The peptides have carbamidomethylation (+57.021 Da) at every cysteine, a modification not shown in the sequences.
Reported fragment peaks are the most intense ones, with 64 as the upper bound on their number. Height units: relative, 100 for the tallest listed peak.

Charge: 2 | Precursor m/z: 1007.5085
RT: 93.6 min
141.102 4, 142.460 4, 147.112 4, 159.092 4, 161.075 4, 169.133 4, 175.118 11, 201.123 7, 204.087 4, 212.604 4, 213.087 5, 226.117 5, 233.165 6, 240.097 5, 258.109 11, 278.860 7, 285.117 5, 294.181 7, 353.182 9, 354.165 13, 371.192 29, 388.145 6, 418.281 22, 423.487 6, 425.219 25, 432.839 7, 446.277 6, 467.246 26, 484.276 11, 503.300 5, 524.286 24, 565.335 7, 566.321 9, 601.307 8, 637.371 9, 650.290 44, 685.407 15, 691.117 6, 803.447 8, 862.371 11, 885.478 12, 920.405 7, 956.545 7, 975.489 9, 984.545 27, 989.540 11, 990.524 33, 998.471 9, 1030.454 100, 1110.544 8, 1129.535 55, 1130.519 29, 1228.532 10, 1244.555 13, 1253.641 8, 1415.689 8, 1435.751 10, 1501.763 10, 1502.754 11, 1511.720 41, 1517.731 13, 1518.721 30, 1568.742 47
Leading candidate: KGFIGPGIDVPAPDMGTGER
Confidence: strong
Competing matches: -
Mods: none
Formula: C88H140N24O28S
Matched intensity: 44%
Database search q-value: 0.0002
Assignments: y1 (175.118); y6 (650.290); y8 (862.371); y10 (1030.454); y11 (1129.535); y12 (1244.555); y15 (1511.720); y16 (1568.742); b4 (446.277); b5 (503.300); b9 (885.478); b10 (984.545); a4 (418.281); int PD (213.087)

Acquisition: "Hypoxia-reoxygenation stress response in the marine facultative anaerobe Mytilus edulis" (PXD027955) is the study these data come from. Sampled organism(s): Mytilus edulis. Cleaved with trypsin. Spectrometer: Q Exactive.